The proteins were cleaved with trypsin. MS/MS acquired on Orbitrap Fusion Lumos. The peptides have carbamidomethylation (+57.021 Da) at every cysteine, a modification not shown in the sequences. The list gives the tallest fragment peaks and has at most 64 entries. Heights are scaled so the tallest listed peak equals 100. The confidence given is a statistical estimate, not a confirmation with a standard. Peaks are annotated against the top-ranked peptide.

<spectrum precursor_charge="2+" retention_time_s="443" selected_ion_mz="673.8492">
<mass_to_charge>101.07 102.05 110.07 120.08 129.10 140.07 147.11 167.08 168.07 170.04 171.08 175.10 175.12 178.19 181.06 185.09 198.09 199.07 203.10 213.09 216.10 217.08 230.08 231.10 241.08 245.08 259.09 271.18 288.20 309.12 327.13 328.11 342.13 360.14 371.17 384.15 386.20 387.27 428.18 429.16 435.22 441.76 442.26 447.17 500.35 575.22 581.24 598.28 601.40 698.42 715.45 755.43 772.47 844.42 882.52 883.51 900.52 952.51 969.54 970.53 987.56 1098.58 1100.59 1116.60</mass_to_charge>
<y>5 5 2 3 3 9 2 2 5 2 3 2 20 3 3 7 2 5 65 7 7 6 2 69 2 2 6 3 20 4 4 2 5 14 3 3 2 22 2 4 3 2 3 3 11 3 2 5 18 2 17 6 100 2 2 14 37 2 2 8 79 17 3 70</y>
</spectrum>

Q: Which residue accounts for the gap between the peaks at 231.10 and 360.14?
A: Delta = 129.04; match: glutamate (E) (residue mass 129.04).

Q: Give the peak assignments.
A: 101.07 (immonium Q), 102.05 (immonium E), 175.12 (y1), 198.09 (internal SQ-18), 199.07 (internal ES-18), 203.10 (a2), 213.09 (b2-18), 216.10 (internal SQ), 217.08 (internal ES), 231.10 (b2), 241.08 (internal EE-18), 259.09 (internal EE), 271.18 (y2-17), 288.20 (y2), 342.13 (b3-18), 360.14 (b3), 386.20 (internal GNTL), 387.27 (y3), 429.16 (b4-18), 441.76 (y8-18^2), 447.17 (b4), 500.35 (y4), 601.40 (y5), 698.42 (y6-17), 715.45 (y6), 755.43 (y7-17), 772.47 (y7), 882.52 (y8-18), 883.51 (y8-17), 900.52 (y8), 969.54 (y9-18), 970.53 (y9-17), 987.56 (y9), 1098.58 (y10-18), 1116.60 (y10)

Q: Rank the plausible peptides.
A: TEESQGNTLVIR (confidence 99%)

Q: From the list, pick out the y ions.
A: y1, y2, y3, y4, y5, y6, y7, y8, y9 and y10.

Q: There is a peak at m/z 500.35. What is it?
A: The signal at m/z 500.35 is annotated y4: the last 4 residues (LVIR), charge 1+.